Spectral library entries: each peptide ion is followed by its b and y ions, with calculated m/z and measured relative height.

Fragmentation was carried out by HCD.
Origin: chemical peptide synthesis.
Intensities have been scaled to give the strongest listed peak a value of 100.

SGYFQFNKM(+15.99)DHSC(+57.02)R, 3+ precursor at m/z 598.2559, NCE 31
145.061 (14) "b2"
175.119 (9) "y1"
280.124 (14) "y4++"
308.124 (66) "b3"
335.150 (5) "y2"
337.637 (2) "y5++"
411.155 (6) "y6++"
422.182 (25) "y3"
455.193 (9) "b4"
475.203 (13) "y7++"
532.224 (26) "y8++"
559.241 (43) "y4"
583.251 (5) "b5"
605.758 (79) "y9++"
669.788 (45) "y10++"
674.267 (16) "y5"
743.322 (100) "y11++"
821.303 (12) "y6"
824.853 (17) "y12++"
853.364 (11) "y13++"
949.398 (3) "y7"
1063.441 (3) "y8"
1210.509 (5) "y9"

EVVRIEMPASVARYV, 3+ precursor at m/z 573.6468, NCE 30
118.086 (38) "y1"
229.118 (10) "b2"
429.231 (6) "b7++"
431.743 (58) "y8++"
437.251 (7) "y3"
508.288 (57) "y4"
607.356 (31) "y5"
694.388 (100) "y6"
726.414 (51) "b6"
745.911 (30) "y13++"
765.425 (47) "y7"
801.427 (4) "b14++"
857.455 (91) "b7"
862.478 (58) "y8"
1025.545 (6) "b9"

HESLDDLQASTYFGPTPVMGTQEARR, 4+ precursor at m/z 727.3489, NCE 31
175.119 (17) "y1"
266.154 (4) "y4++"
267.109 (10) "b2"
349.143 (2) "b6++"
382.201 (3) "y10+++"
405.685 (21) "b7++"
448.235 (2) "y12+++"
467.225 (5) "b4"
469.714 (15) "b8++"
505.233 (18) "b9++"
572.798 (11) "y10++"
582.252 (9) "b5"
623.322 (100) "y11++"
671.848 (30) "y12++"
697.279 (53) "b6"
700.359 (85) "y13++"
773.893 (87) "y14++"
810.363 (25) "b7"
855.425 (36) "y15++"
905.949 (21) "y16++"
938.421 (13) "b8"
949.465 (26) "y17++"
984.983 (15) "y18++"
1009.458 (8) "b9"

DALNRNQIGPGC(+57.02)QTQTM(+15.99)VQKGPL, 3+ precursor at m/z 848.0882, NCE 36
132.102 (5) "y1"
187.071 (18) "b2"
229.155 (98) "y2"
286.176 (43) "y3"
300.155 (9) "b3"
406.704 (13) "b7++"
414.198 (7) "b4"
414.271 (89) "y4"
540.283 (4) "b10++"
542.330 (24) "y5"
559.797 (4) "y10++"
570.299 (18) "b5"
641.398 (13) "y6"
684.342 (20) "b6"
780.879 (11) "y14++"
788.433 (11) "y7"
809.390 (9) "y15++"
812.401 (81) "b7"
889.481 (19) "y8"
925.485 (100) "b8"
982.506 (85) "b9"
1017.540 (5) "y9"
1118.587 (7) "y10"
1136.581 (11) "b11"
1157.555 (6) "b21++"
1246.646 (5) "y11"
1296.611 (6) "b12"

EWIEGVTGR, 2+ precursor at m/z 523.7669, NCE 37
175.119 (11) "y1"
216.632 (1) "y4++"
232.140 (9) "y2"
316.129 (19) "b2"
333.188 (22) "y3"
429.213 (1) "b3"
432.257 (9) "y4"
489.278 (97) "y5"
618.321 (100) "y6"
731.405 (59) "y7"
917.484 (1) "y8"

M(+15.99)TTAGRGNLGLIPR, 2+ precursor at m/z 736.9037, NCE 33
175.119 (63) "y1"
249.090 (16) "b2"
272.172 (100) "y2"
488.237 (9) "b10++"
555.361 (19) "y5"
562.338 (21) "y11++"
612.862 (26) "y12++"
663.386 (23) "y13++"
668.445 (9) "y6"
782.488 (9) "y7"
839.510 (41) "y8"
975.468 (9) "b10"
1088.552 (16) "b11"
1201.636 (36) "b12"

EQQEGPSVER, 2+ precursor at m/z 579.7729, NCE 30
175.119 (10) "y1"
258.108 (31) "b2"
294.161 (5) "y5++"
304.162 (25) "y2"
322.672 (4) "y6++"
386.167 (4) "b3"
403.230 (9) "y3"
451.222 (5) "y8++"
490.262 (6) "y4"
587.315 (44) "y5"
644.336 (100) "y6"
773.379 (57) "y7"
901.437 (54) "y8"

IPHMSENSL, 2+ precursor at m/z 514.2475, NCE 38
110.071 (35) "immonium H"
132.102 (100) "y1"
211.144 (14) "b2"
219.134 (66) "y2"
348.163 (2) "b6++"
348.203 (46) "b3"
405.184 (3) "b7++"
448.700 (4) "b8++"
479.243 (25) "b4"
566.276 (12) "b5"
695.318 (29) "b6"
809.361 (32) "b7"
896.393 (11) "b8"
914.404 (4) "y8"

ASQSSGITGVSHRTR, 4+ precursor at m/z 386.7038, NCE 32
159.076 (13) "b2"
175.119 (22) "y1"
276.167 (3) "y2"
285.167 (4) "y4++"
328.683 (11) "y5++"
378.217 (12) "y6++"
406.728 (55) "y7++"
457.252 (100) "y8++"
513.794 (4) "y9++"
518.221 (4) "b6"
542.305 (9) "y10++"
585.821 (5) "y11++"
629.337 (7) "y12++"
631.305 (2) "b7"
656.359 (4) "y5"

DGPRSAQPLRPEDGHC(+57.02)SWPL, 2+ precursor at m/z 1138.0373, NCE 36
229.155 (10) "y2"
415.234 (2) "y3"
426.210 (3) "b4"
513.242 (1) "b5"
539.791 (1) "b10++"
584.279 (2) "b6"
652.839 (24) "b12++"
710.352 (18) "b13++"
712.337 (5) "b7"
738.863 (1) "b14++"
799.356 (2) "y6"
807.393 (4) "b15++"
856.377 (11) "y7"
930.924 (2) "b17++"
1003.487 (1) "y17++"
1023.964 (12) "b18++"
1052.013 (1) "y18++"
1072.490 (4) "b19++"
1078.575 (2) "b10"
1080.524 (100) "y19++"
1197.499 (2) "y10"
1304.671 (4) "b12"
1419.698 (2) "b13"

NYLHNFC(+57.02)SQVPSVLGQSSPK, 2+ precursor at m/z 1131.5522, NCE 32
147.113 (3) "y1"
244.166 (34) "y2"
278.114 (5) "b2"
331.198 (5) "y3"
391.198 (12) "b3"
418.230 (11) "y4"
528.257 (29) "b4"
603.310 (25) "y6"
642.299 (22) "b5"
716.394 (20) "y7"
789.368 (11) "b6"
902.494 (4) "y9"
936.457 (21) "y17++"
949.398 (10) "b7"
992.999 (4) "y18++"
999.547 (100) "y10"
1098.615 (15) "y11"
1164.489 (16) "b9"
1226.674 (4) "y12"
1263.557 (41) "b10"
1313.706 (11) "y13"
1473.737 (14) "y14"
1620.805 (5) "y15"
1734.848 (5) "y16"

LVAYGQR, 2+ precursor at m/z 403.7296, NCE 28
175.119 (30) "y1"
213.160 (27) "b2"
360.199 (8) "y3"
504.282 (8) "b5"
523.262 (21) "y4"
594.299 (100) "y5"
693.368 (18) "y6"

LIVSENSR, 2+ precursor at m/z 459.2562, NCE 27
175.119 (1) "y1"
227.175 (39) "b2"
253.122 (1) "y4++"
262.151 (1) "y2"
296.638 (1) "y5++"
326.244 (2) "b3"
346.172 (4) "y6++"
376.194 (4) "y3"
402.714 (1) "y7++"
413.276 (1) "b4"
505.237 (6) "y4"
592.269 (40) "y5"
691.337 (100) "y6"
804.421 (5) "y7"